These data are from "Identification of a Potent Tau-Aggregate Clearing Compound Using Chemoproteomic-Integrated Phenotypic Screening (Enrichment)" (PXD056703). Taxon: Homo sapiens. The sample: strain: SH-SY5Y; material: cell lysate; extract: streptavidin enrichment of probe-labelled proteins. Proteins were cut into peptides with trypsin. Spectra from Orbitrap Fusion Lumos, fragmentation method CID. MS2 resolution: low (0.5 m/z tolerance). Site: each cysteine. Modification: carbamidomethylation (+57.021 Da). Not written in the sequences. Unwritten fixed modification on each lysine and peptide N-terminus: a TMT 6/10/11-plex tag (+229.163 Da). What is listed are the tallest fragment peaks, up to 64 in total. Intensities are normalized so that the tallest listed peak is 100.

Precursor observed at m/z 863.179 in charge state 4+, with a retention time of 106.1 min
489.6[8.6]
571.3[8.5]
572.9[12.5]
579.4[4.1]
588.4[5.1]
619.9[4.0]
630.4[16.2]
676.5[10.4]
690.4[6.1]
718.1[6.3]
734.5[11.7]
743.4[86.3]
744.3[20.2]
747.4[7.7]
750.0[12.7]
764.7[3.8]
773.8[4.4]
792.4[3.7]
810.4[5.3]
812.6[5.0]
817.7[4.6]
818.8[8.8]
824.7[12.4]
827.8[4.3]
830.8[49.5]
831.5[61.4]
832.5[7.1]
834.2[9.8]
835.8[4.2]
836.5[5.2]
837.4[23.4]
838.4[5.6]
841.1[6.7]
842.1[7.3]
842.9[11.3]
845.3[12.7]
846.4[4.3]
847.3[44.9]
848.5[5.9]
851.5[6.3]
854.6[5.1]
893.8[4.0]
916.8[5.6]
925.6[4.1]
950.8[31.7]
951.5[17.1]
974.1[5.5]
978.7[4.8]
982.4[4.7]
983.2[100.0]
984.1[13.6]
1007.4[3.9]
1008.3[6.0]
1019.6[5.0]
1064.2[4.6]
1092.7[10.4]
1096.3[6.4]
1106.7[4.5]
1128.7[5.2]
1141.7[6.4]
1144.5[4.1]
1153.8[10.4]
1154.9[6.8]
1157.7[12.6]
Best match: YKVEYPIM[Oxidation]YSTDPEN[Deamidated]GHIFNCIQR (0.98)
Modifications: oxidation on M8 and deamidation on N15
Chemical formula: C149[13C]8H235N35[15N]2O46S2
Theoretical neutral mass: 3448.6837 Da
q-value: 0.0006
Source protein: Glutathione S-transferase 3, mitochondrial (MGST3, O14880)
Neutral mass: 3448.687 Da
Order taken from the database: Y1-E4, Y9-S10, T11-D12, P13-E14, G16-H17, N20-Q23
Fragment matches: 571.3 is b5++; 572.9 is y9++; 630.4 is y10++; 676.5 is b7++; 690.4 is y5+; 734.5 is y12-H2O++; 743.4 is y12++; 750.0 is b8++; 831.5 is b9++ or b3-H2O+; 834.2 is b17+++; 837.4 is y6+; 838.4 is y6+ isotope; 851.5 is y14++; 978.7 is b4+; 983.2 is b12++; 1092.7 is b23+++; 1106.7 is y18++; 1141.7 is b5+; 1144.5 is y9+; 1153.8 is b15++